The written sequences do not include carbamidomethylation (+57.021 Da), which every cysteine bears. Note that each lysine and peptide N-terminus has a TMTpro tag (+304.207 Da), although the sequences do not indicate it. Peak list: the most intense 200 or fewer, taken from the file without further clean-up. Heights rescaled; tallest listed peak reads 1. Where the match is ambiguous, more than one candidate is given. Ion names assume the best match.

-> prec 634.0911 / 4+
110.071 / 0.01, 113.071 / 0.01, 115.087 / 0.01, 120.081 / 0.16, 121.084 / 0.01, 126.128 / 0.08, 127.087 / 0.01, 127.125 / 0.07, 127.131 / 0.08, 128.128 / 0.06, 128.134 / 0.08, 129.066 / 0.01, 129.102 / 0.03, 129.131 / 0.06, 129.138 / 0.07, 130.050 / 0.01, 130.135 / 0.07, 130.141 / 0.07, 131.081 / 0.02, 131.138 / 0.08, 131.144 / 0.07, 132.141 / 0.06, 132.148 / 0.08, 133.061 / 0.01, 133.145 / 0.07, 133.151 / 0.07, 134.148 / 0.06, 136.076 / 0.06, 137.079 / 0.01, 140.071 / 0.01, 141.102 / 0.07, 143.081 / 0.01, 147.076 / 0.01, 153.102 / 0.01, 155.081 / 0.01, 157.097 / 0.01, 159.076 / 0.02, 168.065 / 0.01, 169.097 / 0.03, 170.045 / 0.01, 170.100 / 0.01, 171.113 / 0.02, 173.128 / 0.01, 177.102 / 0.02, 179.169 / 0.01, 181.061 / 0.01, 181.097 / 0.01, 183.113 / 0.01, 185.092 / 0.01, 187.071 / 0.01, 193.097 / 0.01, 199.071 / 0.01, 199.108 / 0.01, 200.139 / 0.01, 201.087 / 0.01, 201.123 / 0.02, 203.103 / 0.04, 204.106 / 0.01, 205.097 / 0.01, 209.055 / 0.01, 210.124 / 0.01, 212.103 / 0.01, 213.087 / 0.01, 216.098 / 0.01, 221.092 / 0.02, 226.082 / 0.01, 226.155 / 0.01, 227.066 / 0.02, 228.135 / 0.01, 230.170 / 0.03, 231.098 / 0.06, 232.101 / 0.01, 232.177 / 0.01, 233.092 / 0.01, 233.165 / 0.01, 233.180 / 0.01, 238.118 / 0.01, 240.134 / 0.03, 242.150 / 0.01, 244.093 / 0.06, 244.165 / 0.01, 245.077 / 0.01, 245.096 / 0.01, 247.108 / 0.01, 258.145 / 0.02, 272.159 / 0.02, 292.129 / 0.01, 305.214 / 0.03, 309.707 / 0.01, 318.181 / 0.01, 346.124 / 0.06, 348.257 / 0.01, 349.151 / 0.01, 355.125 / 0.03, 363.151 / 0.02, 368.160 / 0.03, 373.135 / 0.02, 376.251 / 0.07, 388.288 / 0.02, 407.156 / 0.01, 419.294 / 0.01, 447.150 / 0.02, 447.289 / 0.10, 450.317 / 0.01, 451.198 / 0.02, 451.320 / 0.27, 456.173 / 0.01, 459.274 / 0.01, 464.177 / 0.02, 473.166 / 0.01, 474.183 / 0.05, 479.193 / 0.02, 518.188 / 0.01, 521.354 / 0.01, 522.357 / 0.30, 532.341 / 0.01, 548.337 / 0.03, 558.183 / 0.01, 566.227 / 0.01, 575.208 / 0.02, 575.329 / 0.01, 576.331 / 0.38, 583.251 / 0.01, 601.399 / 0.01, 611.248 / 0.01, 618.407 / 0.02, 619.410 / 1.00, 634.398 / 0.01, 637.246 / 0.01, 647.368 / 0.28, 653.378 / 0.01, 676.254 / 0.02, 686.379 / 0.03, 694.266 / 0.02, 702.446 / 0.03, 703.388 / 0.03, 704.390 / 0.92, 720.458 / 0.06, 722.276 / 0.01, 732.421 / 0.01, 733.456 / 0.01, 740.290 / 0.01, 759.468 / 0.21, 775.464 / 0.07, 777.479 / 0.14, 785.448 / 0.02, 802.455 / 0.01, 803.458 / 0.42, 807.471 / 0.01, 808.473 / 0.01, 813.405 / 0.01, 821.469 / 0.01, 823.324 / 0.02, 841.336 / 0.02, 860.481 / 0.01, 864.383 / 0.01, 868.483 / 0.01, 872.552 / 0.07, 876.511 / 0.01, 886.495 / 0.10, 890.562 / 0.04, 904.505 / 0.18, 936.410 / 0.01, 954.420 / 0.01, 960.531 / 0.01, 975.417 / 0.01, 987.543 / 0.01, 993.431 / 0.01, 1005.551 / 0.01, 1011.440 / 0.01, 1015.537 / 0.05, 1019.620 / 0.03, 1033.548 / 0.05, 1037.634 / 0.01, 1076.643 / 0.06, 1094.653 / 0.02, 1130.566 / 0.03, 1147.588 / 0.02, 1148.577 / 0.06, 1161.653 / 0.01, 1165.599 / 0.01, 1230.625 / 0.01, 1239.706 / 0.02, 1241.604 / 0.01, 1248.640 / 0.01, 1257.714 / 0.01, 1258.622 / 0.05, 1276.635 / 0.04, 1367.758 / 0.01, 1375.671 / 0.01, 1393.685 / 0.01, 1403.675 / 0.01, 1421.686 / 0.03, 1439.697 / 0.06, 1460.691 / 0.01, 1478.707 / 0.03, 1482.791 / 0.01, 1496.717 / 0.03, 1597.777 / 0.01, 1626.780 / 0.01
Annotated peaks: 451.320 = y1 +K | 522.357 = y2 +A | 619.410 = y3 +P | 720.458 = y4 +T | 777.479 = y5 +G | 890.562 = y6 +L | 1037.634 = y7 +F | 1094.653 = y8 +G | 1257.714 = y9 +Y | 376.251 = b1 +A | 447.289 = b2 +A | 576.331 = b3 +E | 647.368 = b4 +A | 704.390 = b5 +G | 803.458 = b6 +V | 904.505 = b7 +T | 1033.548 = b8 +E | 1148.577 = b9 +D | 1276.635 = b10 +Q | 1439.697 = b11 +Y | 1496.717 = b12 +G | 601.399 = y3-H2O | 702.446 = y4-H2O | 759.468 = y5-H2O | 872.552 = y6-H2O | 1019.620 = y7-H2O | 1076.643 = y8-H2O | 1239.706 = y9-H2O | 1367.758 = y10-H2O | 1482.791 = y11-H2O | 686.379 = b5-H2O | 785.448 = b6-H2O | 886.495 = b7-H2O | 1015.537 = b8-H2O | 1130.566 = b9-H2O | 1258.622 = b10-H2O | 1421.686 = b11-H2O | 1478.707 = b12-H2O | 348.257 = a1 | 419.294 = a2 | 548.337 = a3 | 775.464 = a6 | 876.511 = a7 | 1005.551 = a8 | 1248.640 = a10 | 129.066 = internal AG | 129.102 = internal GV-CO | 131.081 = internal GT-CO | 141.102 = internal PA-CO | 157.097 = internal GV | 159.076 = internal GT | 169.097 = internal PA | 171.113 = internal LG | 173.128 = internal VT-CO | 177.102 = internal GF-CO | 181.097 = internal TP-H2O | 183.113 = internal VT-H2O | 193.097 = internal YG-CO | 199.108 = internal TP | 201.087 = internal AE | 201.123 = internal VT | 203.103 = internal TE-CO | 205.097 = internal GF | 213.087 = internal TE-H2O | 216.098 = internal DQ-CO | 221.092 = internal YG | 227.066 = internal ED-H2O | 228.135 = internal AGV | 231.098 = internal TE | 240.134 = internal GVT-H2O | 244.093 = internal DQ | 245.077 = internal ED | 258.145 = internal GVT | 272.159 = internal LGT | 292.129 = internal QY | 318.181 = internal GFL | 346.124 = internal TED | 349.151 = internal QYG | 355.125 = internal EDQ-H2O | 368.160 = internal YGF | 373.135 = internal EDQ | 407.156 = internal DQY | 464.177 = internal DQYG | 474.183 = internal TEDQ | 120.081 = imm. F | 136.076 = imm. Y | 305.214 = cleaved tag | 126.128 = reporter ion | 127.125 = reporter ion | 127.131 = reporter ion | 128.128 = reporter ion | 128.134 = reporter ion | 129.131 = reporter ion | 129.138 = reporter ion | 130.135 = reporter ion | 130.141 = reporter ion | 131.138 = reporter ion | 131.144 = reporter ion | 132.141 = reporter ion | 132.148 = reporter ion | 133.145 = reporter ion | 133.151 = reporter ion | 134.148 = reporter ion | 121.084 = imm. F 13C | 137.079 = imm. Y 13C | 170.100 = internal PA 13C | 204.106 = internal TE-CO 13C | 232.101 = internal TE 13C | 245.096 = internal DQ 13C
Shortlist:
1. AAEAGVTEDQYGFLGTPAK, probability 0.99
Molecular formula: C101[13C]14H179N23[15N]4O36; Theoretical neutral mass: 2532.3357 Da; Precursor mass error: -0.2 ppm; Matched intensity: 90%; Bond coverage: 18 of 18; Organism: Rattus norvegicus; Residues whose order the peaks leave open: none
Looks chimeric with: NLEAVETLGSTSTICSDK (4+, m/z 634.09): 532.341 = b2 | 653.378 = y3 | 732.421 = b4 | 813.405 = y4 | 960.531 = b6

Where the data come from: The biological source of the sample is Rattus norvegicus. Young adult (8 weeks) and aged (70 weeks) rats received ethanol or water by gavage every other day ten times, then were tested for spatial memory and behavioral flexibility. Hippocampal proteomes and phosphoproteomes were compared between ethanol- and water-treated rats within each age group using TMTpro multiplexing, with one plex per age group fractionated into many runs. Sample details: material: hippocampus; time: young adult (8 weeks old at start); tmt mix: ethanol gavage and water gavage rats; fraction: 22. The protease here was trypsin. Acquisition instrument: Q Exactive HF.